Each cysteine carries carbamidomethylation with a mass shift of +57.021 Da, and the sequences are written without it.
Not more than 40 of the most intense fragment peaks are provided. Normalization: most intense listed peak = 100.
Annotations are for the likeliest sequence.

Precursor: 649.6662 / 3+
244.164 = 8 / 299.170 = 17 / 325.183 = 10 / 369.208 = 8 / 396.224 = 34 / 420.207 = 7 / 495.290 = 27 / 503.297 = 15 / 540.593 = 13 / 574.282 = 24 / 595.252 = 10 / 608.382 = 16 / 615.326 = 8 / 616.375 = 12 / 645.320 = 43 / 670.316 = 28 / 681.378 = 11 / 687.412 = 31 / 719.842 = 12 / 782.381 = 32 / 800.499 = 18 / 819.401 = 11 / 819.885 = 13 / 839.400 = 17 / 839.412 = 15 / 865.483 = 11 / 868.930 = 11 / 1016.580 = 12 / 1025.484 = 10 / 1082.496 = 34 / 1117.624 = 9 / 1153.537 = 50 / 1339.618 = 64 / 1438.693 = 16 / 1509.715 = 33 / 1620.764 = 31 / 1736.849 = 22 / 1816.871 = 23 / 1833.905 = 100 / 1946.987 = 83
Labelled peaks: 244.164 [y2], 574.282 [y5], 645.320 [y6], 782.381 [y7], 839.400 [y8], 420.207 [y8^2], 1025.484 [y9], 1082.496 [y10], 1153.537 [y11], 1339.618 [y12], 670.316 [y12^2], 1438.693 [y13], 719.842 [y13^2], 1509.715 [y14], 819.401 [y15^2], 1736.849 [y16], 868.930 [y16^2], 1833.905 [y17], 608.382 [b6], 865.483 [b8], 1620.764 [y15-NH3], 1816.871 [y17-NH3], 1946.987 [parent], 299.170 [internal VQA], 396.224 [internal PVQA], 495.290 [internal PVQAV]
Matches:
1. IPVQAVWAGWGHASENPK | 99%
Modified residues: none
Error: -1.6 ppm
Intensity explained: 81%
Cleavages seen: 14 of 17
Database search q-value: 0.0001
Stretches of unproven order: S14-N16, P17-K18

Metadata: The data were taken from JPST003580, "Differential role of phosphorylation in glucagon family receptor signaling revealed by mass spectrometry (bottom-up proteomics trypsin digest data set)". Origin (species): Homo sapiens. Sample details: strain: FreeStyle 293-F; material: cells; treatment: biotinylated GCGR antagonist; dose: 1 µM; time: 10 min. The proteins had been digested by trypsin.